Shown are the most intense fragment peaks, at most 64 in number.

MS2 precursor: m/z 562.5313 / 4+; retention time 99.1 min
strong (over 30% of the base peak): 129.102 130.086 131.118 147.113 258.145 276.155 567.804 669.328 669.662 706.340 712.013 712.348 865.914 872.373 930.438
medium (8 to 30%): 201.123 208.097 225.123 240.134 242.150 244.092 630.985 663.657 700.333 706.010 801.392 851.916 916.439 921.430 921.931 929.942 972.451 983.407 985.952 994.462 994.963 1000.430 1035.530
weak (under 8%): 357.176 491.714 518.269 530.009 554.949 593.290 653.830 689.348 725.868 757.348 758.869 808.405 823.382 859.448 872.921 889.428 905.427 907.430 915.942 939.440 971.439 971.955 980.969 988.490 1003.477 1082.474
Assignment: LQDIDREAGDVLVRMMEEK
Probability: 0.99
Mods: none; Theoretical neutral mass: 2246.1035 Da; Intensity explained: 52%; Backbone bonds with an ion: 12 of 18; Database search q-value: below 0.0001; Source protein: Transcription initiation factor TFIID subunit 5 (LOC113506436, A0A7E5WY38); Protein positions: 366-384; Order not shown by the fragments: R6-E7, G9-D10, L12-V13, R14-E17
Assigned peaks:
669.662 → y17³⁺ 13C
669.328 → y17³⁺
712.348 → y18³⁺ 13C
129.102 → y1-H2O
258.145 → y2-H2O
147.113 → y1
712.013 → y18³⁺
130.086 → y1-NH3
276.155 → y2
567.804 → y9²⁺
630.985 → y16³⁺
242.150 → b2
225.123 → b2-NH3
1035.530 → y8
244.092 → internal AGD
518.269 → y8²⁺
593.290 → y15³⁺
889.428 → y15²⁺
554.949 → y14³⁺
823.382 → y6
905.427 → y7-NH3
653.830 → y11²⁺
357.176 → b3
689.348 → y12²⁺

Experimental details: Source organism: Trichoplusia ni. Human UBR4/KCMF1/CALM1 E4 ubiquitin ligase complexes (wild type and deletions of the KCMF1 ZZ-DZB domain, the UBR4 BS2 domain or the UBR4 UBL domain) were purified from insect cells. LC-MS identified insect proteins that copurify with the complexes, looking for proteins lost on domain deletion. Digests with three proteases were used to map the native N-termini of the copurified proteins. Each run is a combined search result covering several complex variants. Recorded for this sample: strain: High Five cells; material: purified recombinant human UBR4/KCMF1/CALM1 complex with copurified insect proteins; extract: HisTrap affinity and size-exclusion purification. For digestion, trypsin was used. MS2 spectra: HCD, acquired on Orbitrap Exploris 480.